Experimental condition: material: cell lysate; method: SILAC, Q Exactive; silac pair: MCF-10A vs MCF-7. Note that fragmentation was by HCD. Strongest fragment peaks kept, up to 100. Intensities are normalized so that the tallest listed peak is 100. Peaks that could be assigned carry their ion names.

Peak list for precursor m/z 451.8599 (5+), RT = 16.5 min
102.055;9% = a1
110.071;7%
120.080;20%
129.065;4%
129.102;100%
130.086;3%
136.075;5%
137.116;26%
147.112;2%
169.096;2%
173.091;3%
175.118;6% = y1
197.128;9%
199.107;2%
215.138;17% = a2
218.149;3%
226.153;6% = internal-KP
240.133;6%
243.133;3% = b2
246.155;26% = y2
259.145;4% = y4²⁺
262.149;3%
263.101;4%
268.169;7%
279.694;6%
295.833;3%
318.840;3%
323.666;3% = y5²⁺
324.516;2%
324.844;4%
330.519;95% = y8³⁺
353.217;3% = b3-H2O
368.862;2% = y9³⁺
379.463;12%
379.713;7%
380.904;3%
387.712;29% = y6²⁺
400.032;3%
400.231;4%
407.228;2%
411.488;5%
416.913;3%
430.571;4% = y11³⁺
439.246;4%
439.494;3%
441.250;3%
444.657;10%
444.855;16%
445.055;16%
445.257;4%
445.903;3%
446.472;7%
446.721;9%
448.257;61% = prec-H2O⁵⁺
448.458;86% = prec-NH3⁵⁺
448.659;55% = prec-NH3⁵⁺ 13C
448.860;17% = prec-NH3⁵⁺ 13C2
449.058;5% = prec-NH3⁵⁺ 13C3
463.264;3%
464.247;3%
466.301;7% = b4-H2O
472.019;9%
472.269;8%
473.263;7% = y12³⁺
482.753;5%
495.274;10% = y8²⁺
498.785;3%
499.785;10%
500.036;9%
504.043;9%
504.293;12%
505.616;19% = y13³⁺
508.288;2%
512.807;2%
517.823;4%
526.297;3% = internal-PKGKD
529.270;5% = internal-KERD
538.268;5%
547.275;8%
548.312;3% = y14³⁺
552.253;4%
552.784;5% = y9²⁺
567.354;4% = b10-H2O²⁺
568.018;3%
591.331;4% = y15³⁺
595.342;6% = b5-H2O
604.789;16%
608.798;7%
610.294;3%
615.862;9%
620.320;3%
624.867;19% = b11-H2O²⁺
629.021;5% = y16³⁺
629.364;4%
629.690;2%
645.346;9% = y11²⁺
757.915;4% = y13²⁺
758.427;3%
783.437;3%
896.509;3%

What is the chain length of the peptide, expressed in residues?
Length: 19 residues.

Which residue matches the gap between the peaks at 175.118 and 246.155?
A residue mass of 71.037, that of alanine (A), matches the observed gap of 71.037.

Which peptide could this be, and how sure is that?
EIKLEKPKGKDSKKERDAR
Confidence: secure

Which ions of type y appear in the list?
y1, y2, y4, y5, y6, y8, y9, y11, y12, y13, y14, y15 and y16.

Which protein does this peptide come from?
Nucleolin (NCL, P19338), residues 375 to 393.